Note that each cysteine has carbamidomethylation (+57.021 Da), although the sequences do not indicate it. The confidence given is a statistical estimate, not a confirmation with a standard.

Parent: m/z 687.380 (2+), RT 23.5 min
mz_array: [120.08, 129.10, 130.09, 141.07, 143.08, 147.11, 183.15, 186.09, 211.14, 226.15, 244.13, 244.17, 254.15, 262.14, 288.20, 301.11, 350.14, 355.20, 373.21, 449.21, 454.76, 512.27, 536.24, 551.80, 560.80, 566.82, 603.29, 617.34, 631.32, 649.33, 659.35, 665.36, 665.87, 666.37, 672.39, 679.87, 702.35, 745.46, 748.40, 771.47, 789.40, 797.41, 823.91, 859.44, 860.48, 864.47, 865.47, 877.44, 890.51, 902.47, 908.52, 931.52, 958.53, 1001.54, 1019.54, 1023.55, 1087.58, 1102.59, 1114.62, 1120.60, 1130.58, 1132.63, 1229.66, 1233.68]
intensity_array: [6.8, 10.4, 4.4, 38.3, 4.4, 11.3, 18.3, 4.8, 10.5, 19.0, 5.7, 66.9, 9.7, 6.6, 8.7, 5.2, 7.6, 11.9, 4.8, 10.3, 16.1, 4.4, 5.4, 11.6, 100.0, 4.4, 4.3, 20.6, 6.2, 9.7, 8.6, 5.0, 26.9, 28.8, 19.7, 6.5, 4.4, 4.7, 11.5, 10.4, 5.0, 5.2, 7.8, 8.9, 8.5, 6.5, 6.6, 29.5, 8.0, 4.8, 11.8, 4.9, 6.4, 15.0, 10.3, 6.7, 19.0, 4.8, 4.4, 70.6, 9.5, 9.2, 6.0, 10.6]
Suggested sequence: [Carbamyl]-PLPDHVSIVEPK
Estimated confidence: 0.90
From protein: Small ribosomal subunit protein uS3 (RPS3, P23396) | Residues: 203-214 | Organism: Homo sapiens | Observed mass: 1372.745 Da
Peak labels:
147.11  y1+
244.17  y2+
373.21  y3+
672.39  y6+
908.52  y8+
454.76  y8++
1023.55  y9+
512.27  y9++
1120.60  y10+
560.80  y10++
1233.68  y11+
617.34  y11++
141.07  b1+
254.15  b2+
603.29  b5+
702.35  b6+
789.40  b7+
902.47  b8+
1001.54  b9+
1130.58  b10+
129.10  y1-H2O+
130.09  y1-NH3+
355.20  y3-H2O+
890.51  y8-H2O+
1102.59  y10-H2O+
551.80  y10-H2O++
226.15  a2+
183.15  LP-CO internal
211.14  LP internal
350.14  PDH internal
449.21  PDHV internal
536.24  PDHVS internal
649.33  PDHVSI internal

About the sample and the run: Organism(s): Homo sapiens. Experimental condition: run type: fraction series; strain: HEK293; material: cells; fraction: 07. Proteolytic enzyme: trypsin. Fragmentation: HCD.